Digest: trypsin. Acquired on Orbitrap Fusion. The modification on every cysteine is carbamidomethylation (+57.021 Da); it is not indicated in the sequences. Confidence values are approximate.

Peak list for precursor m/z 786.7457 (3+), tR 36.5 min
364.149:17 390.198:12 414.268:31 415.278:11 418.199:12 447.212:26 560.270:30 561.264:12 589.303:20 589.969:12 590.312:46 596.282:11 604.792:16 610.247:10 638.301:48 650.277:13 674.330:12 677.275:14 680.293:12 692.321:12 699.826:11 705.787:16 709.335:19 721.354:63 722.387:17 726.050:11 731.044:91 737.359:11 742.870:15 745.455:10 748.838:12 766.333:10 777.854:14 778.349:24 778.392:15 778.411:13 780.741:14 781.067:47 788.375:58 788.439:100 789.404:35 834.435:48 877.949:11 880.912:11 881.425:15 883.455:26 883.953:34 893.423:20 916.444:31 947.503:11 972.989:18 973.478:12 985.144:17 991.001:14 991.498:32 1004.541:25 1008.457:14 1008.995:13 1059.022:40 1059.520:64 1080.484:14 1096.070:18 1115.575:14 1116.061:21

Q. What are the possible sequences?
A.
1) KITALAFEYIKDEDGSYPAVK (secure, 99%)

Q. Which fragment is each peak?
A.
414.268  b4
596.282  y11-17^2
604.792  y11^2
742.870  y13^2
745.455  b7
780.741  precursor-18^3
781.067  precursor-17^3
880.912  y15^2
916.444  y16^2
972.989  b17^2
1059.022  y19^2
1059.520  y19^2 M+1
1080.484  y10
1115.575  y20^2

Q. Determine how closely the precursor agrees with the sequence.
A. The m/z should be 786.7458 in theory, so the error is -0.1 ppm.

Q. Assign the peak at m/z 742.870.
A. The m/z 742.870 peak is y13^2, meaning the last 13 residues (YIKDEDGSYPAVK), charge 2+.